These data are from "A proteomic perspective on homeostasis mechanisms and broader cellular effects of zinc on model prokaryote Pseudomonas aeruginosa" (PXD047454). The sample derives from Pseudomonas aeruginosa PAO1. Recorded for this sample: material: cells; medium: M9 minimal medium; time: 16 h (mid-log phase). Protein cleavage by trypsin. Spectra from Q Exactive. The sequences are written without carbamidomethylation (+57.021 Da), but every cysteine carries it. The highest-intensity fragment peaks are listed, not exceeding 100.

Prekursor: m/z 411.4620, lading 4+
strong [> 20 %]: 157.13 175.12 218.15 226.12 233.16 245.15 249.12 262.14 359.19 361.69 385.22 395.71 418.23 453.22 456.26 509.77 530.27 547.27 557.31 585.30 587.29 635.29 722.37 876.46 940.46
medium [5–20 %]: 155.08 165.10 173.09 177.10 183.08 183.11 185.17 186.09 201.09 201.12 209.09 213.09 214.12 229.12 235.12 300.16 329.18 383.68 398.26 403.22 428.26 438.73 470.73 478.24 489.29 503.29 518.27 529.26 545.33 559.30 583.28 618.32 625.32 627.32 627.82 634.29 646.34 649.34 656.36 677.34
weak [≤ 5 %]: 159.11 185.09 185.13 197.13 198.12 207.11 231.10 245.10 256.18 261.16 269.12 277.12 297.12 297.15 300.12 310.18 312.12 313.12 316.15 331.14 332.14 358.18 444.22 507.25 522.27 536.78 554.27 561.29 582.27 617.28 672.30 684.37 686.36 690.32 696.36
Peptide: IFEANKPM(ox)LSHPDK
Confidence in the match: 90%
Modified residues: oxidation on M8 | Chemical formula: C73H115N19O22S | Calculated mass: 1641.8185 Da | Intensity explained: 15% | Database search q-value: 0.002 | Taxon: Pseudomonas aeruginosa | Neutral mass: 1641.819 Da
Peak identities: 359.19: y_3, 233.16: a_2, 940.46: y_8, 876.46: y_8-CH4SO, 262.14: y_2, 618.32: y_11-H2O++, 470.73: y_8++, 627.82: y_11++ iso1, 438.73: y_8-CH4SO++, 627.32: y_11++, 583.28: y_5, 478.24: y_4-H2O, 261.16: b_2, 522.27: b_9-NH3++, 696.36: y_6, 686.36: b_6-NH3
Apparently also in the isolation window: RVEAEVEAEAK (3+, m/z 410.88): 218.15: y_2, 256.18: b_2, 385.22: b_3, 418.23: y_4, 456.26: b_4, 547.27: y_5, 585.30: b_5, 646.34: y_6, 684.37: b_6